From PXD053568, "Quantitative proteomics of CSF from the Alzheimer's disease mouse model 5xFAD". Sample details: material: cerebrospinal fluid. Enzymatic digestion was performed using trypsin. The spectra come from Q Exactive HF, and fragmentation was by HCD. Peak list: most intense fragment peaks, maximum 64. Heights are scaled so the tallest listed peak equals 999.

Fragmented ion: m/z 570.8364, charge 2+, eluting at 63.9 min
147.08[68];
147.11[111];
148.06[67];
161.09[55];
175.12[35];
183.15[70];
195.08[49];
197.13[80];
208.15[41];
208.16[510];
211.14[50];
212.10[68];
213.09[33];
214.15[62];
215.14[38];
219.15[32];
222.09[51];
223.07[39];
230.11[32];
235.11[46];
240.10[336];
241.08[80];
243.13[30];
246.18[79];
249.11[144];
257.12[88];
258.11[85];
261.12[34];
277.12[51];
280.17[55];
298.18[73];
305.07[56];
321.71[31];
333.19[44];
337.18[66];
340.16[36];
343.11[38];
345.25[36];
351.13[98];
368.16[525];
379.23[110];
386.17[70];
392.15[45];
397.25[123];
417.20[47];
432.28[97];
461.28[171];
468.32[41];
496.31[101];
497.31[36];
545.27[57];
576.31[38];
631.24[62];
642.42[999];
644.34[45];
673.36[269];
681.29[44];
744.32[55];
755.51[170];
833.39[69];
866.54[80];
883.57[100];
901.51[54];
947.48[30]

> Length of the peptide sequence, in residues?
Residues: 10.

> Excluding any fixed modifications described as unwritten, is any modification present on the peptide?
Nope.

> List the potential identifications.
- EQQIPLSVVK: 99%

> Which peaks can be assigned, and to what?
147.11 y1; 183.15 int. IP-CO; 211.14 int. IP; 230.11 a2; 240.10 b2-H2O; 241.08 b2-NH3; 246.18 y2; 257.12 int. QQ; 258.11 b2; 280.17 int. PLS-H2O; 298.18 int. PLS; 321.71 y6^2; 345.25 y3; 368.16 b3-H2O; 386.17 b3; 397.25 int. PLSV; 432.28 y4; 496.31 int. PLSVV; 497.31 y9-H2O^2; 642.42 y6; 755.51 y7; 866.54 y8-NH3; 883.57 y8

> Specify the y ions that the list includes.
y1, y2, y3, y4, y6, y7 and y8.

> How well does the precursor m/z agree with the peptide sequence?
The calculated m/z comes out at 570.8348, for an error of +2.8 ppm.

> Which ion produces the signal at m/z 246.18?
What appears at m/z 246.18 is y2, namely the last 2 residues (VK), charge 1+.

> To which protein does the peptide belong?
Voltage-dependent calcium channel subunit alpha-2/delta-3 (Cacna2d3, Q9Z1L5), residues 34 to 43.